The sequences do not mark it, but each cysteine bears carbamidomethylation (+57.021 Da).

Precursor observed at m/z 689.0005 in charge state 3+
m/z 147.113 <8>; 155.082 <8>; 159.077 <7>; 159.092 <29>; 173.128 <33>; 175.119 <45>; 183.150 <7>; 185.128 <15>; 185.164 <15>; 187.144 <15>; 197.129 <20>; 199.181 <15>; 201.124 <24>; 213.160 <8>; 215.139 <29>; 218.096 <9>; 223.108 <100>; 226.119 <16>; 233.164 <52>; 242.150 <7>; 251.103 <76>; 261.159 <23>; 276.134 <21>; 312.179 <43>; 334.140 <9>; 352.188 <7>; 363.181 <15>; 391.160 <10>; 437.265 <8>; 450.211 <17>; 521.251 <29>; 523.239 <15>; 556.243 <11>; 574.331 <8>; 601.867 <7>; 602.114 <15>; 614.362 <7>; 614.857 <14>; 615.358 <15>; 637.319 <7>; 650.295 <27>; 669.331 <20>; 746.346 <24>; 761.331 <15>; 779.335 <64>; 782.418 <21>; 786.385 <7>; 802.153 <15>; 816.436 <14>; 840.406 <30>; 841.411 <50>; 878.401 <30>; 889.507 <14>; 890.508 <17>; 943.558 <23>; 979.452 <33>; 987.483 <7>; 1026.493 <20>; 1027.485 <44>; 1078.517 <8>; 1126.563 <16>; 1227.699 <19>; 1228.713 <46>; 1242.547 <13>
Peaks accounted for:
y1	175.119
a2	187.144
b2-H2O	197.129
b2	215.139
y3	363.181
y4	450.211
y5	521.251
y6	650.295
b6	746.346
y7-H2O	761.331
y7	779.335
b7-H2O	841.411
y8	878.401
y9	979.452
b8	987.483
y10	1078.517
Sequence: LTEECLLQVTVEEASGMR, near certain
Precursor error: -3.4 ppm; Bonds covered: 11 of 17; Observed mass: 2063.980 Da

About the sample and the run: Biological source: Myxococcus xanthus DK 1622. Recorded for this sample: strain: DK1622 derivative. For digestion, trypsin was used. Spectrometer: Q Exactive.